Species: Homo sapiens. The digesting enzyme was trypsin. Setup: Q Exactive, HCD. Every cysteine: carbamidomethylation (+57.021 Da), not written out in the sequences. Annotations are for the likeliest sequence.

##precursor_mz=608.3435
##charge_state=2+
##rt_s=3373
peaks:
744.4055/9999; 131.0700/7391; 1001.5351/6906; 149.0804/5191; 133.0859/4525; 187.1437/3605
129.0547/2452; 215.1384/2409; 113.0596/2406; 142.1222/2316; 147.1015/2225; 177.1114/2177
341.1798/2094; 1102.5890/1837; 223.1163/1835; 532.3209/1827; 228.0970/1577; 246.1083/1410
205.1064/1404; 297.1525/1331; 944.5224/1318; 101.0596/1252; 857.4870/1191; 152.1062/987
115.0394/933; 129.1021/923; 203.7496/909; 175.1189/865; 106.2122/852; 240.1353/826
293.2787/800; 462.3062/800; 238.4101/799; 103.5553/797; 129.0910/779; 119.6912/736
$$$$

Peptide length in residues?
The peptide is 11 residues long.

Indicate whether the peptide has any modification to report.
Yes, modified as follows: deamidation on N7.

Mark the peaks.
y1 175.1189 | y4 532.3209 | y6 744.4055 | y7 857.4870 | y8 944.5224 | y9 1001.5351 | y10 1102.5890 | b2 215.1384 | b4-H2O 341.1798 | a2 187.1437 | int(TGS-H2O) 228.0970 | int(TGS) 246.1083

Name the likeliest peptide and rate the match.
LTGSLPN[Deamidated]LLMR
Reliability: almost certain

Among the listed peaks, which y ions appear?
y1, y4, y6, y7, y8, y9 and y10.

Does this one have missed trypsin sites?
The peptide contains none.

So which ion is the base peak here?
m/z 744.4055 = y6; the last 6 residues (PNLLMR), charge 1+.